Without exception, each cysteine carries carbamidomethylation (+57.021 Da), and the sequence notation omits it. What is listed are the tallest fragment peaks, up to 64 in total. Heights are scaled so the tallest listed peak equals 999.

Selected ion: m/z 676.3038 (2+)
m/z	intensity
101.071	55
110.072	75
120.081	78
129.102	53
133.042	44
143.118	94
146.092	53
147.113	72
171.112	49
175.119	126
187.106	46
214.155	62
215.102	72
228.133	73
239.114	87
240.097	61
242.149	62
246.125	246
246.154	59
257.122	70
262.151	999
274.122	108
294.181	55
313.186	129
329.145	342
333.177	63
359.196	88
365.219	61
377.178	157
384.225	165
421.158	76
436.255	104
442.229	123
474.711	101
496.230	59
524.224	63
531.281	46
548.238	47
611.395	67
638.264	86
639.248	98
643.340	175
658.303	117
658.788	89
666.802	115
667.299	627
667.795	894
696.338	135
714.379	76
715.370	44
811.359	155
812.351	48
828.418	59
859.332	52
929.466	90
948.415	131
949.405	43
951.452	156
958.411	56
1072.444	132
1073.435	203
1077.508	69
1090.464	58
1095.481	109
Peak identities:
175.12 → y1 +R
262.15 → y2 +S
377.18 → y3 +N[Deamidated]
696.34 → y6 +GYV
811.36 → y7 +D
948.42 → y8 +H
474.71 → y8²⁺
1095.48 → y9 +F
548.24 → y9²⁺
257.12 → b2 +QQ
1090.46 → b9
239.11 → b2-H2O
240.10 → b2-NH3
524.22 → b4-NH3
638.26 → b5-H2O
639.25 → b5-NH3
859.33 → b7-NH3
958.41 → b8-NH3
1072.44 → b9-H2O
1073.44 → b9-NH3
101.07 → a1
667.30 → prec-H2O²⁺
667.80 → prec-NH3²⁺
187.11 → int VN[Deamidated]-CO
215.10 → int VN[Deamidated]
110.07 → Imm-H
120.08 → Imm-F
Hits: {"QQFHDGYVN[Deamidated]SR": 0.99}
Intensity explained: 58%; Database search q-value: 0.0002; Observed mass: 1350.593 Da; Order not fixed by the main ion series: G6-V8

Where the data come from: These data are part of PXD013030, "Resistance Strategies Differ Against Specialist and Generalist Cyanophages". The sample: organism: Synechococcus; treatment: uninfected. Proteins were subjected to digestion with trypsin. Instrument: Q Exactive (fragmentation by HCD).